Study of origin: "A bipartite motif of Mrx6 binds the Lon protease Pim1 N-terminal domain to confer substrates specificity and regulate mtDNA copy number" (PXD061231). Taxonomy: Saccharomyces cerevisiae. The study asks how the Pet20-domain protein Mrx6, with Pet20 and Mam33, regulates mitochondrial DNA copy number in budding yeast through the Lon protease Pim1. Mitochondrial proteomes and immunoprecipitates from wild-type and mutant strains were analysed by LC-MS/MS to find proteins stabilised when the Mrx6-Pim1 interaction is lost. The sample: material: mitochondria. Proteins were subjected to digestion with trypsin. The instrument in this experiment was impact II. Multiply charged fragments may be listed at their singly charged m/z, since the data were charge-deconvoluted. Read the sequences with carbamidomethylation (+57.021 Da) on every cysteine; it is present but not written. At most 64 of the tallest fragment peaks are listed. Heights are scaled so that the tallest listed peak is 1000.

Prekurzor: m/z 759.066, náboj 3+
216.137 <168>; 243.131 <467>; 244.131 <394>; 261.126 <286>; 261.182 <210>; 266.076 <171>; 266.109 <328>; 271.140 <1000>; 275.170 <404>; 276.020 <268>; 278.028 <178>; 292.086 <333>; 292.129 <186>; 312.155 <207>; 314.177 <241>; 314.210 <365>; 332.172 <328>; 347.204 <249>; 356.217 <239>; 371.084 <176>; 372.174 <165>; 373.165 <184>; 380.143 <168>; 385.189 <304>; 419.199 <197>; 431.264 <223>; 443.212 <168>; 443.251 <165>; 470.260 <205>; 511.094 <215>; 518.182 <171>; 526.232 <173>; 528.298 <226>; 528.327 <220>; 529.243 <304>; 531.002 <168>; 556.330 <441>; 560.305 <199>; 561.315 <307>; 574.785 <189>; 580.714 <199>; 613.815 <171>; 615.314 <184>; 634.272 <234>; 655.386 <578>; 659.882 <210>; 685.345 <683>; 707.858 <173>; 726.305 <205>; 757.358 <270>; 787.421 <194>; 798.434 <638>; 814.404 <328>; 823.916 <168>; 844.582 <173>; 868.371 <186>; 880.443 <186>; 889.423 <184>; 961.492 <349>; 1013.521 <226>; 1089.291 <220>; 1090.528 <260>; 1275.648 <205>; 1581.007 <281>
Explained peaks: {"b3": 271.140, "y6": 685.345, "y7": 798.434, "y2": 275.170, "y8": 961.492, "y14-H2O(2+)": 814.404, "y9": 1090.528, "internal IEL": 356.217, "internal AVFI": 431.264, "internal ELEA": 443.212, "internal ELE": 372.174}
Candidates:
1. AQAVFIELEALEYLAMAHQK: 0.90
Mods: none; Elemental formula: C104H163N25O30S; Share of listed intensity explained: 26%; Backbone bonds with an ion: 6 of 19; Species: Saccharomyces cerevisiae; Residues the ladder does not order: A1-A3, V4-L11, A15-H18, Q19-K20